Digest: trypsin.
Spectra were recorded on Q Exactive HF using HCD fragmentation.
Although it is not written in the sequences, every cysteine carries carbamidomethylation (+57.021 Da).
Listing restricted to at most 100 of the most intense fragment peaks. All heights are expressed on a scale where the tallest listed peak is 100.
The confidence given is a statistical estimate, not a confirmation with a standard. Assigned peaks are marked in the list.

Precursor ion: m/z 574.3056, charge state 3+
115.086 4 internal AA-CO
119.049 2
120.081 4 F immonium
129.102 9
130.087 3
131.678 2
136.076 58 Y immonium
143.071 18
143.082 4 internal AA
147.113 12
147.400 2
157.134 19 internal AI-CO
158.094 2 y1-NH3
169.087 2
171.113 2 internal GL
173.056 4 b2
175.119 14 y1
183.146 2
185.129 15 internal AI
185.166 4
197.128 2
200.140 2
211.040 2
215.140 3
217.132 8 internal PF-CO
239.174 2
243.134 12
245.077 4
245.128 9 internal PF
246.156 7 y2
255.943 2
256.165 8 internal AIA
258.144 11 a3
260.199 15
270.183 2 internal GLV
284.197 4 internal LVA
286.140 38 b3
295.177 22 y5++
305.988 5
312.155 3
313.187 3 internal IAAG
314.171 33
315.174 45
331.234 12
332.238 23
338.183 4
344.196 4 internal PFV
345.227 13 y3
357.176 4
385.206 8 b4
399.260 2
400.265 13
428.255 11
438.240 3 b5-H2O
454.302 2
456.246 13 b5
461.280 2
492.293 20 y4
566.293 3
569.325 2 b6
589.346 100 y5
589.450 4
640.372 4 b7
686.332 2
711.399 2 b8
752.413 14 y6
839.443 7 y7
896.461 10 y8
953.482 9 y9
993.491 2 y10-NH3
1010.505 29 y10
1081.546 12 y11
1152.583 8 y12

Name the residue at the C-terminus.
Arginine (R).

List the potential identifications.
DGLVAIAAGGGSYPFVAR
Posterior probability: 0.99
Also possible: none

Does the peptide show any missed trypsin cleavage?
There are none.